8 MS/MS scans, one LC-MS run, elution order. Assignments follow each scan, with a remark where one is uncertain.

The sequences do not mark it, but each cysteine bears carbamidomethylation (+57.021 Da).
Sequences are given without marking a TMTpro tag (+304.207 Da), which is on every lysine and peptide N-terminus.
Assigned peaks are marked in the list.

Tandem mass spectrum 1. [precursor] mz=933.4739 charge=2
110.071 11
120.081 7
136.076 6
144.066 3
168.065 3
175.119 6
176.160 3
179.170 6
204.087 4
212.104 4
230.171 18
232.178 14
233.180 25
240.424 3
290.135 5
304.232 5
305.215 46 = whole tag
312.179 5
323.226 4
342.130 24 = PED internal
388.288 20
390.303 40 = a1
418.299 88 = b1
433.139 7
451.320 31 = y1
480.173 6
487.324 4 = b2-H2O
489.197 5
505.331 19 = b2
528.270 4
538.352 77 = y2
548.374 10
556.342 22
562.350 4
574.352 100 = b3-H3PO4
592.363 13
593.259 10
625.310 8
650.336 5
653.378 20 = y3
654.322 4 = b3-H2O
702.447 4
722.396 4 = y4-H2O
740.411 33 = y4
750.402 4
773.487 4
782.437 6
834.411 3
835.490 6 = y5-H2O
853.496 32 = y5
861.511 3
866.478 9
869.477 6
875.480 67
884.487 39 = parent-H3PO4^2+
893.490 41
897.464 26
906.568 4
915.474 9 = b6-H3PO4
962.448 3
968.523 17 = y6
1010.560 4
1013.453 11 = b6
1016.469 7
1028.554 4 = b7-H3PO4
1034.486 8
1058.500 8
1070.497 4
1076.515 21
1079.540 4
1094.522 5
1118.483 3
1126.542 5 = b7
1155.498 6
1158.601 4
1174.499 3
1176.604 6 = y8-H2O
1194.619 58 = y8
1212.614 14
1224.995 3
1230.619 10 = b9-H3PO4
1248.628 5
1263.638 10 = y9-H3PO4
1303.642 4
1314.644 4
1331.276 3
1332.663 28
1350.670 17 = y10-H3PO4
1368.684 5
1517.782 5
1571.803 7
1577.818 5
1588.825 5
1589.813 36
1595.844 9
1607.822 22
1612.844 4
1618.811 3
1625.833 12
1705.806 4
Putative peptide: ISS[Phospho]PEDISDSK
Confidence in the match: very strong, 99%
Calculated monoisotopic mass: 1864.9316 Da
Taxon: Homo sapiens

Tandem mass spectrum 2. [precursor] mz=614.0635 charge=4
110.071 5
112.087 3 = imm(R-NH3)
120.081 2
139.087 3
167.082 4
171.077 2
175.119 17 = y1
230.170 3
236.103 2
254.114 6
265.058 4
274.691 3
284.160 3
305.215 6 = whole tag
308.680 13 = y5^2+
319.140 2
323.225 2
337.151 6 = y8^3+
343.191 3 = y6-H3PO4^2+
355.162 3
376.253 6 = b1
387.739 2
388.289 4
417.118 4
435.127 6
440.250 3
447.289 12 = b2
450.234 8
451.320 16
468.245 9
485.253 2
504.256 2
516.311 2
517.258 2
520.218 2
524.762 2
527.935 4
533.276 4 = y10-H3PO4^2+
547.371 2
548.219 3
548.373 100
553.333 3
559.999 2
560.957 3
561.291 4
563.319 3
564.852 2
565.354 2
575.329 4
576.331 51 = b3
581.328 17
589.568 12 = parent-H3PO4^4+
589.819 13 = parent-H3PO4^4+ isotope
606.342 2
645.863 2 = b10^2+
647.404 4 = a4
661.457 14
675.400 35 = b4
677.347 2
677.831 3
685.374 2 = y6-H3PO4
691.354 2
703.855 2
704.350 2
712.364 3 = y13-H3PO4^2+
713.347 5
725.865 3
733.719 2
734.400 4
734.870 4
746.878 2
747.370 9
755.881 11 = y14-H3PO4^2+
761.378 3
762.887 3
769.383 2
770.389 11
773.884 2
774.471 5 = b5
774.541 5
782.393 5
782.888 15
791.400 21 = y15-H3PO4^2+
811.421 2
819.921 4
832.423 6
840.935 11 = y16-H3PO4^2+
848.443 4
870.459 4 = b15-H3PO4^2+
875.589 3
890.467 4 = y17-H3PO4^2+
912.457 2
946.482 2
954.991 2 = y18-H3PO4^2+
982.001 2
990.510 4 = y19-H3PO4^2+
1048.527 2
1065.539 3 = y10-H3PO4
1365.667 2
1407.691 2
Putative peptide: AAEVVASAMRPGPES[Phospho]PSTRR
Confidence in the match: strong, 95%
Calculated monoisotopic mass: 2452.2218 Da
Taxon: Homo sapiens

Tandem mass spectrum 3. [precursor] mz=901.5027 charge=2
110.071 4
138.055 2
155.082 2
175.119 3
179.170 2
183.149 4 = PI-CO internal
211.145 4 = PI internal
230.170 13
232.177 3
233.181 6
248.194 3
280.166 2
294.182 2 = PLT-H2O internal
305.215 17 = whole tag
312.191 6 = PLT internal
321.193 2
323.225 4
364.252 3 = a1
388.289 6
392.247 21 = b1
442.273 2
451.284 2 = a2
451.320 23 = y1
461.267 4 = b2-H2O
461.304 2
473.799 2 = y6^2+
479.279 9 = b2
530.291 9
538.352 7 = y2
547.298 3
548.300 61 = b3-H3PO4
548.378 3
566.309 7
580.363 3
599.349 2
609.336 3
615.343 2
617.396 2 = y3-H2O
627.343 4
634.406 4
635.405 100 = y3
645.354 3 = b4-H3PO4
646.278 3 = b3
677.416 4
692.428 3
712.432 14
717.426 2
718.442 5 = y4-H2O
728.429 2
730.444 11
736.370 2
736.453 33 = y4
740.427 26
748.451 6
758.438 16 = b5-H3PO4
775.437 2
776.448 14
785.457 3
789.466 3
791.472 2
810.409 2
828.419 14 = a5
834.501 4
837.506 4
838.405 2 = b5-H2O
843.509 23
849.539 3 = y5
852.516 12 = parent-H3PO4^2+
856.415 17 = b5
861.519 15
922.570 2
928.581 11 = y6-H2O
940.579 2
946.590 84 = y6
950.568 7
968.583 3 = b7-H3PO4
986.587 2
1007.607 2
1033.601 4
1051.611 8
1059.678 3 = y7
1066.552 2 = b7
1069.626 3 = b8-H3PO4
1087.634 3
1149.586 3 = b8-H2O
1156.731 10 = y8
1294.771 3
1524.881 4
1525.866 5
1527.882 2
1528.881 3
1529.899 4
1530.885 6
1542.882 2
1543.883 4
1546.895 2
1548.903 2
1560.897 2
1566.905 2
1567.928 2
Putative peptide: SSS[Phospho]PIPLTPSK
Confidence in the match: very strong, 99%
Calculated monoisotopic mass: 1800.9884 Da
Taxon: Homo sapiens

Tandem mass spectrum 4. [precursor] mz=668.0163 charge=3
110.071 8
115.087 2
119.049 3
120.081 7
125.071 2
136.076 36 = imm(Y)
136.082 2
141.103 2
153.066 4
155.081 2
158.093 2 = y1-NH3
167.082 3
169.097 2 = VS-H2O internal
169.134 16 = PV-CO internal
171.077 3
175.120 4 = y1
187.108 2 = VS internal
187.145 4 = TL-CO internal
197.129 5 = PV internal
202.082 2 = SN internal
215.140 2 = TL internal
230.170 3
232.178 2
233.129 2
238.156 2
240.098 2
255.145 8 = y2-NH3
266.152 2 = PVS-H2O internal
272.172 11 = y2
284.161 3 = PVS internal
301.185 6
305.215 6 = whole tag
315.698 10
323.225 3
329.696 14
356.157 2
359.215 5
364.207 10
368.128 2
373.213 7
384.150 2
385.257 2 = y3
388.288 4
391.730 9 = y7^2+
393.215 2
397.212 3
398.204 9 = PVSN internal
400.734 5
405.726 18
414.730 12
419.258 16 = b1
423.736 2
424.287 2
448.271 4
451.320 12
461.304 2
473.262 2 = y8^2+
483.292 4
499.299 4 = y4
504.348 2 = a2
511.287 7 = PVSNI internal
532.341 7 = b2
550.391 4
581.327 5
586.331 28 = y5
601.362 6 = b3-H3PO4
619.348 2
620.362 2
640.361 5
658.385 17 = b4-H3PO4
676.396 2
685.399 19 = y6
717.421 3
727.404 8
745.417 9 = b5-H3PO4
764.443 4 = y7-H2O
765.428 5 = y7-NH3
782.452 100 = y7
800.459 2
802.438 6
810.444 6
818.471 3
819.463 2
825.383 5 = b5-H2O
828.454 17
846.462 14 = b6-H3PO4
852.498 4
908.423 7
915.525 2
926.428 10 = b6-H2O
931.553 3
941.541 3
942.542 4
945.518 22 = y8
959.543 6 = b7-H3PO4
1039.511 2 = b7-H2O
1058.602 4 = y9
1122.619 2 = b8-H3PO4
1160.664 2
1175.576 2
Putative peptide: NLS[Phospho]GSTLYPVSNIPR
Confidence in the match: very strong, 98%
Calculated monoisotopic mass: 2001.0257 Da
Taxon: Homo sapiens

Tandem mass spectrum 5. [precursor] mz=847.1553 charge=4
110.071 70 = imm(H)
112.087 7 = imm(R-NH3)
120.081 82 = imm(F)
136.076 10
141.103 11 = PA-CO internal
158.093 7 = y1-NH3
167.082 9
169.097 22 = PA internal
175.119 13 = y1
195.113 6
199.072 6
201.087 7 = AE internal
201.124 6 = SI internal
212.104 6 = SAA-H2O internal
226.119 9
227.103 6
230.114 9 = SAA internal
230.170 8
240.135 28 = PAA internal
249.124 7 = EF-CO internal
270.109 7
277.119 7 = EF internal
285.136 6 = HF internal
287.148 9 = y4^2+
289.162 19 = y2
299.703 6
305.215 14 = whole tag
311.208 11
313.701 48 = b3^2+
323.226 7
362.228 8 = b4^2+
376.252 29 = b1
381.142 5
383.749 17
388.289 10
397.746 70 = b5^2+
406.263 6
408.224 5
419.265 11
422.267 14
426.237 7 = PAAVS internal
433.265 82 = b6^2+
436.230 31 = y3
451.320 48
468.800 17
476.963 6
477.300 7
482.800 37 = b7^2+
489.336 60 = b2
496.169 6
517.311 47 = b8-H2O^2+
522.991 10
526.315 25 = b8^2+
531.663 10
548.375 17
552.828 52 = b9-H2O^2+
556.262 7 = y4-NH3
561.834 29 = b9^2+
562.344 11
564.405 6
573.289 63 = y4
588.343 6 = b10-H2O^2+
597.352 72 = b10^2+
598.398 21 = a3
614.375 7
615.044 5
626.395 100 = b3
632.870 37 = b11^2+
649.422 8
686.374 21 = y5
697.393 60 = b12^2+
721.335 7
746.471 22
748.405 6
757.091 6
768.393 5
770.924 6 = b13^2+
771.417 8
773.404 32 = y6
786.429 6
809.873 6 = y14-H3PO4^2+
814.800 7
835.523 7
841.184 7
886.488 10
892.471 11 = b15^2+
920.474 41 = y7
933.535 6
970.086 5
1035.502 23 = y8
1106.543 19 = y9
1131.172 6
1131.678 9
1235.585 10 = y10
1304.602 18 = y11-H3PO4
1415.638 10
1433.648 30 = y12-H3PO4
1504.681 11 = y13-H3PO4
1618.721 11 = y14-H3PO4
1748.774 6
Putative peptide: ALHPAAVSAAAEFENAES[Phospho]EADFSIHFNR
Confidence in the match: very strong, 99%
Calculated monoisotopic mass: 3384.5737 Da

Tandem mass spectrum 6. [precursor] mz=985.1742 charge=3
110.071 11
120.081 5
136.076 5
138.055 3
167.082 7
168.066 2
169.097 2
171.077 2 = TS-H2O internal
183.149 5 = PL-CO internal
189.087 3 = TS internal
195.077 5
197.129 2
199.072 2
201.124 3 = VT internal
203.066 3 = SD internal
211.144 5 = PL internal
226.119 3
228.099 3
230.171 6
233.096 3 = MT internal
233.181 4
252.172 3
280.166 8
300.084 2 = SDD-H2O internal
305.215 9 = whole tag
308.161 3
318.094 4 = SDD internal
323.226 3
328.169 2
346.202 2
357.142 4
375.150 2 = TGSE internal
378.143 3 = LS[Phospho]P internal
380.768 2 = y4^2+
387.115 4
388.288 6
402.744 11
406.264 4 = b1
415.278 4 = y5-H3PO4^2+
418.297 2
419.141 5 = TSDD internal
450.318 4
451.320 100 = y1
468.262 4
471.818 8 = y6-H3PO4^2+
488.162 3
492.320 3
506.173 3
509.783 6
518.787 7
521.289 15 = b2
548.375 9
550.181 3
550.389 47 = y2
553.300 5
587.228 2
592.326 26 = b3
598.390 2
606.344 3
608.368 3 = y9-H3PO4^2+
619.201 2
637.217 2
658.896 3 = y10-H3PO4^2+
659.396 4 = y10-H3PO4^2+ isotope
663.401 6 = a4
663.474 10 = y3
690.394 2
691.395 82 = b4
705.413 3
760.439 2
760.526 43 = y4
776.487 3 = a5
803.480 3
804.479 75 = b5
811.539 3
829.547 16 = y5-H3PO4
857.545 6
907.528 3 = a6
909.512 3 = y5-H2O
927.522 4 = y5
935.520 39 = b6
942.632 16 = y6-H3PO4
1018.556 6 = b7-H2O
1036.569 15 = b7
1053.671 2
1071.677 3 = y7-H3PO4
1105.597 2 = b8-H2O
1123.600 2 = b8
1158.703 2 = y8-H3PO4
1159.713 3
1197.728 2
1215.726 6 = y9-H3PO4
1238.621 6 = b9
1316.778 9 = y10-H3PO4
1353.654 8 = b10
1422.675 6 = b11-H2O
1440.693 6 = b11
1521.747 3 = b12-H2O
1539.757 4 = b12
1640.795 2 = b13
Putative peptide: TDAVLMTSDDSVTGSELS[Phospho]PLVK
Confidence in the match: very strong, 99%
Calculated monoisotopic mass: 2952.4900 Da
Taxon: Homo sapiens

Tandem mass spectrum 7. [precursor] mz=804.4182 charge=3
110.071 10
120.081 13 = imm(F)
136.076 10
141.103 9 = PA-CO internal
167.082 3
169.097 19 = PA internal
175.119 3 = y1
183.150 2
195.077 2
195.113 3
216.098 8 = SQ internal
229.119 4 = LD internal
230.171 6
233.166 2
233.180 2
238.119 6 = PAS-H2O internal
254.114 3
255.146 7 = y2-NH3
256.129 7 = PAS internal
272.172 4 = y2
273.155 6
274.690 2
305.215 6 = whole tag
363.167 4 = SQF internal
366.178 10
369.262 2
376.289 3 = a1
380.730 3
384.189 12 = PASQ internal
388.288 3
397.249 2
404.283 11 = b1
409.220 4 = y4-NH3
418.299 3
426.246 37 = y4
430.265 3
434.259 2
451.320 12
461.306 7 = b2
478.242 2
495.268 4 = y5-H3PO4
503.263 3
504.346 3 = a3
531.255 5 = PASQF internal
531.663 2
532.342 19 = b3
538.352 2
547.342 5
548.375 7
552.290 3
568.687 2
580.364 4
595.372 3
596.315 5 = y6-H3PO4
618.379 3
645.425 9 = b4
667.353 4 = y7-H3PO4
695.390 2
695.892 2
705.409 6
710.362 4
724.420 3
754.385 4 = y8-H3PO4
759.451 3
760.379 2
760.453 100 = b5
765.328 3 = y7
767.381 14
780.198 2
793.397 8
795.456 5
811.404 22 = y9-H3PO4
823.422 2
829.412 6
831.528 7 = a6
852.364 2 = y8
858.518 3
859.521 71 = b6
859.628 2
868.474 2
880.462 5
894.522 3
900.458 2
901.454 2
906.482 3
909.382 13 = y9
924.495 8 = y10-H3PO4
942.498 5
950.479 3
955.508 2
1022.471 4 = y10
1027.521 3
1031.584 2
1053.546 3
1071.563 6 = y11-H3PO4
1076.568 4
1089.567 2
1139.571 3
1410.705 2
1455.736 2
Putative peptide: VGALDVPASQFLGSATS[Phospho]PGPR
Confidence in the match: very strong, 98%
Calculated monoisotopic mass: 2410.2218 Da
Taxon: Homo sapiens

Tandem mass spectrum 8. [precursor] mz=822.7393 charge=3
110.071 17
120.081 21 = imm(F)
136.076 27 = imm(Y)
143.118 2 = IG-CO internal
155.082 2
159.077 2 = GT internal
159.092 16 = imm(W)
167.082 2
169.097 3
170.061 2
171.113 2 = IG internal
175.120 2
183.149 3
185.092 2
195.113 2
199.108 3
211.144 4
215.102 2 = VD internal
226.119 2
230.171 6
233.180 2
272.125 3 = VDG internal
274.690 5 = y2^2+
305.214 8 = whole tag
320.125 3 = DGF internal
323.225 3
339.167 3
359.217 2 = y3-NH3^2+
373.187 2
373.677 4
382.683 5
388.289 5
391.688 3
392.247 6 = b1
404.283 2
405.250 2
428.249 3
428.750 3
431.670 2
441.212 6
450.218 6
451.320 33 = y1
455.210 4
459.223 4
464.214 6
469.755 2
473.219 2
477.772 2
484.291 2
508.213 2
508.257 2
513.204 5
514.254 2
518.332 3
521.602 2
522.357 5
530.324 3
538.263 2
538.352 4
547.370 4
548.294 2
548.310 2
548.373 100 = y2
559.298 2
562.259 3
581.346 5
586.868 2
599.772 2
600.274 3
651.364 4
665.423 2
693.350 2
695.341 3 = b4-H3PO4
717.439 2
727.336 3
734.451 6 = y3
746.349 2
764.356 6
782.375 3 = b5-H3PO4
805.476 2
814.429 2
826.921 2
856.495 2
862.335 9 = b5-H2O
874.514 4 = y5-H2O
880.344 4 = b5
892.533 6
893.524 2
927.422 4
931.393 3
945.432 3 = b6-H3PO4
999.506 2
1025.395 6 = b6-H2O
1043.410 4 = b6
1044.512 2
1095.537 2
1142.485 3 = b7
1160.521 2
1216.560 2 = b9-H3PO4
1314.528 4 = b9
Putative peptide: SSS[Phospho]M[Oxidation]SYVDGFIGTWPK
Confidence in the match: weak, 55%
Other candidates: SS[Phospho]SM[Oxidation]SYVDGFIGTWPK (weak, 40%)
The site of the modification is ambiguous.
Taxon: Homo sapiens

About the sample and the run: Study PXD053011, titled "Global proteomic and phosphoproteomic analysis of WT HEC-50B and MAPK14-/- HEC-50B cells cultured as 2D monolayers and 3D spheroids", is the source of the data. Sample source (organism): Homo sapiens. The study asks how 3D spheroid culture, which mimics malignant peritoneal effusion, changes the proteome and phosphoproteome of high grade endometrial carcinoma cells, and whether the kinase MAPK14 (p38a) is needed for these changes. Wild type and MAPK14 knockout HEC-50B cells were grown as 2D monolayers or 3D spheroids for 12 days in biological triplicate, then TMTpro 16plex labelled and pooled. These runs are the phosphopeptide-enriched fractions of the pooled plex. The sample: strain: HEC-50B; material: cells; time: 12 days culture; extract: phosphopeptides (Fe-NTA enrichment); mixed conditions: wild type and MAPK14 knockout, 2D monolayer and 3D spheroid; fraction: 3. Proteolysis was carried out with trypsin. Setup: Orbitrap Exploris 480, HCD.